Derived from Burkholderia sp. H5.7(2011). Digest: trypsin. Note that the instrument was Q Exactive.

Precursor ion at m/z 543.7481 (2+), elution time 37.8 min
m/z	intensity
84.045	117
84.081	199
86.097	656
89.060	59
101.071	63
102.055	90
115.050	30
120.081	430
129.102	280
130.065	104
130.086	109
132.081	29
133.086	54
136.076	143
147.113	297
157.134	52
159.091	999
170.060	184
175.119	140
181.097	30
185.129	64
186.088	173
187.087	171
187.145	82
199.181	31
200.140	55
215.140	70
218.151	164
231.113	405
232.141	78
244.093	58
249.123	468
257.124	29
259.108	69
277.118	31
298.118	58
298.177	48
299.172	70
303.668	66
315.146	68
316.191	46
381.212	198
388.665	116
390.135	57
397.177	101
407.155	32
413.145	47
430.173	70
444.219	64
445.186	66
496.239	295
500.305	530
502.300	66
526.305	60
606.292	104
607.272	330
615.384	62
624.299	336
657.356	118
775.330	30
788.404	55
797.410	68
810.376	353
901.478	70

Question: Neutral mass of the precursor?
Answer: 1085.482 Da, found by subtracting 1.00728 from the m/z and multiplying the difference by 2.

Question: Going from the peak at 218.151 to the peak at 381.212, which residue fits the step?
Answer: Difference 163.061, in line with tyrosine (Y) (residue mass 163.063).

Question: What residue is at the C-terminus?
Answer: It is lysine (K).

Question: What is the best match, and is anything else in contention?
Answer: EFWQDYAK (prob. 99%)

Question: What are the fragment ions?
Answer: 159.091 [immonium W], 249.123 [a2], 120.081 [immonium F], 810.376 [y6], 624.299 [y5], 607.272 [y5-NH3], 147.113 [y1], 496.239 [y4], 129.102 [y1-H2O], 84.081 [immonium K-NH3], 381.212 [y3], 218.151 [y2], 136.076 [immonium Y], 84.045 [immonium E-H2O], 130.086 [y1-NH3], 606.292 [y5-H2O], 397.177 [y6-NH3^2], 102.055 [a1], 430.173 [int(WQD)], 259.108 [b2-H2O], 315.146 [int(WQ)], 445.186 [b3-H2O], 101.071 [immonium Q], 244.093 [int(QD)], 200.140 [y2-H2O], 407.155 [int(QDY)], 277.118 [b2]
Probable second peptide in the scan: AGGAAAALDVLR (2+), giving 175.119 [y1], 186.088 [b3], 257.124 [b4], 502.300 [y4], 615.384 [y5], 797.410 [b10]